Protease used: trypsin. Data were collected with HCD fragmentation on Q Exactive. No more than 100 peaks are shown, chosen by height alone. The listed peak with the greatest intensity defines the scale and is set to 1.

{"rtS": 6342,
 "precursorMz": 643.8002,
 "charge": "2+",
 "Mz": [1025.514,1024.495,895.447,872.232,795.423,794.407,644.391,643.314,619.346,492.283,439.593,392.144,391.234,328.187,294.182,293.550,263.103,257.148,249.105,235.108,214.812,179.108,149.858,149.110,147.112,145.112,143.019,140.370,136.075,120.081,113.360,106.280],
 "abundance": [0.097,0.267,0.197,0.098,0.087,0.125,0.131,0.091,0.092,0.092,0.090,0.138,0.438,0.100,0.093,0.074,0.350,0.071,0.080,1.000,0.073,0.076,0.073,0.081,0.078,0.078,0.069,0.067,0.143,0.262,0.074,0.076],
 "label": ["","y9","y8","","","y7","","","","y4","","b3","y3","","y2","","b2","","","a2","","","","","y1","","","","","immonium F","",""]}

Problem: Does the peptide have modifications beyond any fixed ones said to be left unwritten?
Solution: The answer is no.

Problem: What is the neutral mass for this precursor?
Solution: 1285.586 Da; that is (m/z − 1.00728) times 2.

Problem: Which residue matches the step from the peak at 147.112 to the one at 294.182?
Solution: For a gap of 147.070, the match is phenylalanine (F), with residue mass 147.068.

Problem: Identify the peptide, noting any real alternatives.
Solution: DFETSQSTPFK
Confidence: almost certain